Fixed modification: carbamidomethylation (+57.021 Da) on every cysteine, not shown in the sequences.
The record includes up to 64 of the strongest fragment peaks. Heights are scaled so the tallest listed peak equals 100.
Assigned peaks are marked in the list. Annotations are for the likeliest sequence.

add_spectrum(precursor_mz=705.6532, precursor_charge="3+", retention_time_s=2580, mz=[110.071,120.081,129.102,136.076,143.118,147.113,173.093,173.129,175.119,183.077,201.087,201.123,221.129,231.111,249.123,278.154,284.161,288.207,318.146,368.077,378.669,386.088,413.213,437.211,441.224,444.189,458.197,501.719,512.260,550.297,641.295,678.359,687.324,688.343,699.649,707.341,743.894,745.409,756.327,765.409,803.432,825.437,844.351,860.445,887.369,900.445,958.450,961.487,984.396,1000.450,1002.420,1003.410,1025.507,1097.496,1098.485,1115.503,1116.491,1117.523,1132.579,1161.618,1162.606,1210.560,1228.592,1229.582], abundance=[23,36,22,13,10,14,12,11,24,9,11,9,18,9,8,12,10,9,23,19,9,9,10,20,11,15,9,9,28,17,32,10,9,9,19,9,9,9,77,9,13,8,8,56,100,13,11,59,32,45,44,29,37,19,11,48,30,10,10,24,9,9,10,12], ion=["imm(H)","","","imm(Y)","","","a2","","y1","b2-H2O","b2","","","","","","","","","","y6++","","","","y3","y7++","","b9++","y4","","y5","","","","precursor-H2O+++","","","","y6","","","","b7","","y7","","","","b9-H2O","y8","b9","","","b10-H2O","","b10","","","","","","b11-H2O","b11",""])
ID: EADLDHYSAIIMDEAHER
Certainty: firm, 99%
Next best: n/a
Mods: none | Monoisotopic mass: 2113.9375 Da | Precursor mass error: +0.1 ppm | Source protein: Pre-mRNA-splicing factor ATP-dependent RNA helicase PRP16 (DHX38, Q92620) | Taxon: Homo sapiens | Residues whose order the peaks leave open: E1-A2, D3-Y7, S8-A9, H16-E17

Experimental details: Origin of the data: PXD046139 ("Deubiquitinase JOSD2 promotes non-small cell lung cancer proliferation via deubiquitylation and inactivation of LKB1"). The specimen is from Homo sapiens. The study asks how the deubiquitinase JOSD2 promotes non-small cell lung cancer growth, and it identifies LKB1 as a substrate whose kinase activity JOSD2 suppresses. The digestion used trypsin. Setup: Q Exactive Plus, HCD.